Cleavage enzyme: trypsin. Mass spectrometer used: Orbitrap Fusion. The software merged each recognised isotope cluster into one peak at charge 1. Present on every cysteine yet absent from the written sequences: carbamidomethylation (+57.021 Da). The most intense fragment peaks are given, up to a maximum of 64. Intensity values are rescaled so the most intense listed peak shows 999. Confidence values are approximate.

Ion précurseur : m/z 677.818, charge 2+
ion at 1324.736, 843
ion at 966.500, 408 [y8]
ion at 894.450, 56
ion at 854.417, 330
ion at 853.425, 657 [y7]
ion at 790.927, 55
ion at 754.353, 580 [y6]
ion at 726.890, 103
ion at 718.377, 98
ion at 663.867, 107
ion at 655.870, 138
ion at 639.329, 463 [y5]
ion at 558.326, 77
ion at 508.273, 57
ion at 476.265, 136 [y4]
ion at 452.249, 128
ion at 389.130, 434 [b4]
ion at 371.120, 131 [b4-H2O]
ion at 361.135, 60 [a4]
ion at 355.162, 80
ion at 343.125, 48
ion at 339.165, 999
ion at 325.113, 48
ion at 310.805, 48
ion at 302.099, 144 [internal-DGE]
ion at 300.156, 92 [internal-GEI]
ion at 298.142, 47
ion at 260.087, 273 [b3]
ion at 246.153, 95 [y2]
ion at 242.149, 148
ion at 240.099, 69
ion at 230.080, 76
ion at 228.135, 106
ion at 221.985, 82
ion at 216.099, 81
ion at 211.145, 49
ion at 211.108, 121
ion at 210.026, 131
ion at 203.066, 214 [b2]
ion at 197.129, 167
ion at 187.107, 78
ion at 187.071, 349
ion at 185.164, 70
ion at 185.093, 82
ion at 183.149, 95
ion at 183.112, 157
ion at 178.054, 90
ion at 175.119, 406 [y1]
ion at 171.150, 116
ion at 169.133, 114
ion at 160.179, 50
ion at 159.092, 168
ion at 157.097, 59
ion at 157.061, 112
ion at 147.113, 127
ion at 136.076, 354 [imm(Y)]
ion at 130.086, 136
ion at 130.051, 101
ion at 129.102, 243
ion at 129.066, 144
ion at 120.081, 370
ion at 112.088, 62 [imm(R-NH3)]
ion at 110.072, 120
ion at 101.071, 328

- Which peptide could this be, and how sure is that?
  SDGEIVDYMVAR (confidence 99%)

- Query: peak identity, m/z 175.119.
  What appears at m/z 175.119 is y1, namely the last residue (R), charge 1+.